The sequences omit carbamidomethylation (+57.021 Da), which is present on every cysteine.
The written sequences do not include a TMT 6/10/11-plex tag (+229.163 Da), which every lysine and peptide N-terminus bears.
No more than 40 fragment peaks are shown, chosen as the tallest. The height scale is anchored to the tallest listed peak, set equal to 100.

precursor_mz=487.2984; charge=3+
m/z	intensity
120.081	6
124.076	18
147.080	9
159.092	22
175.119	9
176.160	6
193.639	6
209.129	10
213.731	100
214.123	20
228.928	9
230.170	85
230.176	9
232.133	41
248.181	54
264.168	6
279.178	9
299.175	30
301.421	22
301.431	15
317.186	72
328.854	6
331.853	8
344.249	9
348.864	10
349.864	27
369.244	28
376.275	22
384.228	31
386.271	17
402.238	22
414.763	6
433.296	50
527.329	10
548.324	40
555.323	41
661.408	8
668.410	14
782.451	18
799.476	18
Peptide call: RWINIDGK, 99%
Modified residues: only the fixed ones; Theoretical neutral mass: 1458.8713 Da; Precursor error: +1.4 ppm; Explained intensity: 36%; Cleavages seen: 5 of 7; Protein match: Regulator of G-protein signaling 9 (Rgs9, O54828); Residues: 361-368; Taxon: Mus musculus; Precursor neutral mass: 1458.873 Da
Marked peaks: 230.17 cleaved tag; 433.30 y(2); 555.32 b(2)-NH3; 548.32 y(3); 376.28 y(1); 159.09 imm W; 782.45 b(4)-NH3; 799.48 b(4); 386.27 b(1); 668.41 b(3)-NH3; 661.41 y(4); 193.64 b(1)^2

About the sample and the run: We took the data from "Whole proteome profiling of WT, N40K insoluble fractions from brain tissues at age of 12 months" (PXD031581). Sample species: Mus musculus. The sample: run type: fraction series; material: hippocampus; time: 12 months of age; extract: RIPA-insoluble fraction (8 M urea, 2% SDS); tmt mix: wild type and N40K transgenic; fraction: 28. Proteolytic enzyme: trypsin. Instrument = Q Exactive HF; fragmentation = HCD.